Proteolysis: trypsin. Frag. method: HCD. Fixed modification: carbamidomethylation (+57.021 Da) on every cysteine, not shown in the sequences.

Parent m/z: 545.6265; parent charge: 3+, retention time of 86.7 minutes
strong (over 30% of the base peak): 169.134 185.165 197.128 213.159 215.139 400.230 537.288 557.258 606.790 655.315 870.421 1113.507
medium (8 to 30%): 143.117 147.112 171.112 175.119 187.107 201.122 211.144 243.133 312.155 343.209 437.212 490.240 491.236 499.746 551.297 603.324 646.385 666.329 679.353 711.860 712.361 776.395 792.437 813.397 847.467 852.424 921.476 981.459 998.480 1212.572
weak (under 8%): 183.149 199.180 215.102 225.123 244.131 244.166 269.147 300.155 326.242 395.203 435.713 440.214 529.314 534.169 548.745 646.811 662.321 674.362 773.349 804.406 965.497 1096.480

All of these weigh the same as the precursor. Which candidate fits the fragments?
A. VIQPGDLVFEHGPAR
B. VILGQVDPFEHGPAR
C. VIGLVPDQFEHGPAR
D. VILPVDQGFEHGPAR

Which one? D, VILPVDQGFEHGPAR.

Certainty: 99%
Interpreted peaks:
169.134	PV-CO internal
175.119	y1
183.149	LP-CO internal
185.165	a2
187.107	VD-CO internal
197.128	PV internal
211.144	LP internal
213.159	b2
215.102	VD internal
269.147	y5^2
312.155	PVD internal
326.242	b3
343.209	y3
400.230	y4
435.713	y8^2
437.212	y12^3
440.214	PVDQ internal
491.236	y9-NH3^2
499.746	y9^2
537.288	y5
548.745	y10-NH3^2
557.258	y10^2
606.790	y11^2
646.811	y12-NH3^2
655.315	y12^2
666.329	y6
711.860	y13^2
712.361	y13^2 iso1
813.397	y7
870.421	y8
981.459	y9-NH3
998.480	y9
1096.480	y10-NH3
1113.507	y10
1212.572	y11